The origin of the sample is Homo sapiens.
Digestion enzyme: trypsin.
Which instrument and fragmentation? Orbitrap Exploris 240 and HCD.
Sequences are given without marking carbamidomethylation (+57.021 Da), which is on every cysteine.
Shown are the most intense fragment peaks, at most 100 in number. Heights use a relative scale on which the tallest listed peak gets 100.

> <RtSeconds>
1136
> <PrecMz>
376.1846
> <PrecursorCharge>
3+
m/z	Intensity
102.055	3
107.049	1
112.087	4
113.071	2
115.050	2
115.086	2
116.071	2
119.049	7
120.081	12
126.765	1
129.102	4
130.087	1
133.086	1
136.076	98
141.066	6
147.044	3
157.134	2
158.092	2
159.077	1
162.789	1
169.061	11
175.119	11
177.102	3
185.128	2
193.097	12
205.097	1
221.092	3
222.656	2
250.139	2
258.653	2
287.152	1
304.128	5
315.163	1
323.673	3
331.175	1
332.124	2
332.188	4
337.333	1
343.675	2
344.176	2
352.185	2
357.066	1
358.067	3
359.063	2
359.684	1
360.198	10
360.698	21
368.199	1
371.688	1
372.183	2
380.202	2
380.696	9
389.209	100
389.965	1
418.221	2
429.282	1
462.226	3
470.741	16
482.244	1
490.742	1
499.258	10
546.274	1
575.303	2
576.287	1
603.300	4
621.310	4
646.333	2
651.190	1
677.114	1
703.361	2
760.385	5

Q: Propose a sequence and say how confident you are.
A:
- EGYGGFRGQR, confident

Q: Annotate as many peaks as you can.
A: a1 (102.055) | R-NH3 immonium (112.087) | int. GG (115.050) | F immonium (120.081) | Y immonium (136.076) | y1-NH3 (158.092) | a2 (159.077) | b2-H2O (169.061) | y1 (175.119) | int. GF-CO (177.102) | int. GY-CO (193.097) | int. GF (205.097) | int. GY (221.092) | y4-NH3^2 (250.139) | y4^2 (258.653) | y5-NH3^2 (323.673) | b3-H2O (332.124) | y5^2 (332.188) | y6-NH3^2 (352.185) | y3 (360.198) | y6^2 (360.698) | y7-NH3^2 (380.696) | y7^2 (389.209) | int. GGFR (418.221) | y8-NH3^2 (462.226) | y8^2 (470.741) | y9-NH3^2 (490.742) | y6-NH3 (703.361) | y7-NH3 (760.385)

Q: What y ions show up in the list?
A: y1, y3, y4, y5, y6, y7 and y8.

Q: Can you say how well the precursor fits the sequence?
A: The error is +0.4 ppm, given a calculated m/z of 376.1845.

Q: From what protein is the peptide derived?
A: Nucleolar RNA helicase 2 (DDX21, Q9NR30), residues 719 to 728.

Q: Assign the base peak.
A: The m/z 389.209 peak is y7^2, meaning the last 7 residues (GGFRGQR), charge 2+.